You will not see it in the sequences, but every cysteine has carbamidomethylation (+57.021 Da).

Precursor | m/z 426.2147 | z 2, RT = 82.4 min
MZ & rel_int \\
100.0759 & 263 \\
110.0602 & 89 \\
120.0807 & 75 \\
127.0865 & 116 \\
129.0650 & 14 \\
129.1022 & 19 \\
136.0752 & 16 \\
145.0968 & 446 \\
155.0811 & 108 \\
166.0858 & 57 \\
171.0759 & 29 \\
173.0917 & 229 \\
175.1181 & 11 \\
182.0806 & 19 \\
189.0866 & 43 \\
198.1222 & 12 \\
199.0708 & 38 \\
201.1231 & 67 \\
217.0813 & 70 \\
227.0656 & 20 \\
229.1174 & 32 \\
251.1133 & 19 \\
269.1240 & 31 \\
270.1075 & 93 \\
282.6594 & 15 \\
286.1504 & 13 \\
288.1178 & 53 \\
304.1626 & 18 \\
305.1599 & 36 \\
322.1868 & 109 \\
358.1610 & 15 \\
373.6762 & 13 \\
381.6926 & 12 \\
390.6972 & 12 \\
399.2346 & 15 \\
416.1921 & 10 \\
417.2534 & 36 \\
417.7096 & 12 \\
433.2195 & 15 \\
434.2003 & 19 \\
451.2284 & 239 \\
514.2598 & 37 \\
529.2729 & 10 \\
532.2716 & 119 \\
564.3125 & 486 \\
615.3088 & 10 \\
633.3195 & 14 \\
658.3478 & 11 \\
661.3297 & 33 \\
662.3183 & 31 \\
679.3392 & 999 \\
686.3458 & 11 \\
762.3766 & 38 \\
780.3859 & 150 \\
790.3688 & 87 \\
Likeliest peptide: ATDLERF [0.99]
Modifications: none
Chemical formula: C37H58N10O13
Calculated monoisotopic mass: 850.4185 Da
Mass error: -4.3 ppm
Bond coverage: 6 of 6
Cleavage: one end was not made by the enzyme
Annotated peaks:
y1	166.09
y2	322.19
y3	451.23
y4	564.31
y4^2	282.66
y5	679.34
y6	780.39
y6^2	390.70
b2	173.09
b3	288.12
b6	686.35
y2-NH3	305.16
y3-H2O	433.22
y3-NH3	434.20
y5-H2O	661.33
y5-NH3	662.32
y6-H2O	762.38
y6-H2O^2	381.69
b2-H2O	155.08
b3-H2O	270.11
a2	145.10
a6	658.35
int(TD-CO)	189.09
int(TD-H2O)	199.07
int(DL-CO)	201.12
int(TD)	217.08
int(DL)	229.12
int(ER)	286.15
int(DLE)	358.16
int(LER)	399.23
int(DLER)	514.26
immonium F	120.08

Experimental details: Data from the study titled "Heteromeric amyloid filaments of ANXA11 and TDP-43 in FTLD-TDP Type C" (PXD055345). Taxon: Homo sapiens. Sample conditions: material: prefrontal cortex, sarkosyl-insoluble filament extract; clinical group: FTLD-TDP type C; extract: sarkosyl-insoluble, chymotrypsin digest; fraction: 1. Enzyme: chymotrypsin. Measured on Q Exactive Plus (HCD).